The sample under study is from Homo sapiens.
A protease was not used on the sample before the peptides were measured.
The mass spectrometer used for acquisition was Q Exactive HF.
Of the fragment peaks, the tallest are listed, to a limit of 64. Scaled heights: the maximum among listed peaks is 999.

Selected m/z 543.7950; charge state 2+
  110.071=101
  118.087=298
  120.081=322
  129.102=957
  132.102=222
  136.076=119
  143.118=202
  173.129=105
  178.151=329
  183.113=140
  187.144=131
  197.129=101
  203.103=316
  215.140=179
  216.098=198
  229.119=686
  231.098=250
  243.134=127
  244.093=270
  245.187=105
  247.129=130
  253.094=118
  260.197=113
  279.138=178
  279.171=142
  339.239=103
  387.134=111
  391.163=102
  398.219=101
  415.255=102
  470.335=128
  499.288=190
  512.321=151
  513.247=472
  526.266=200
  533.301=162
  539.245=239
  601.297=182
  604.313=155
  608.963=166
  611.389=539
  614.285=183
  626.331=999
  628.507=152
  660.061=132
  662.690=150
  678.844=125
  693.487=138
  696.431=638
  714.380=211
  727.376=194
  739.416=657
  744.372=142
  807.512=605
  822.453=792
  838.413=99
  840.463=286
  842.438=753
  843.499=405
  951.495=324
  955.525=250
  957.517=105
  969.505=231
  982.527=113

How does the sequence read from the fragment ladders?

For the precursor at m/z 543.7950 in charge state 2+, the neutral mass is 1085.575 Da.

The b series goes from the N-terminus, and its starting value is a proton (1.007):
b 398.219: +397.212 = a gap of unknown composition
b 513.247: +115.028 = D
b 626.331: +113.084 = L/I
b 739.416: +113.085 = L/I
b 840.463: +101.047 = T
b 969.505: +129.042 = E
Taking water and the last b ion from MH+ leaves 99.07 = V

Result: {397.212}DLLTEV, incomplete where a mass is shown. L stands for leucine or isoleucine, which have the same mass.

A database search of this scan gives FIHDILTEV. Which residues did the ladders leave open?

397.212: FIH, 397.211 by calculation
Its calculated mass is 1085.576 Da, and the precursor gives 1085.575.

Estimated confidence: 0.99
Identified fragments:
118.087  y1
247.129  y2
398.219  b3
513.247  b4
626.331  b5
739.416  b6
840.463  b7
969.505  b8
229.119  y2-H2O
822.453  b7-H2O
951.495  b8-H2O
110.071  immonium H
120.081  immonium F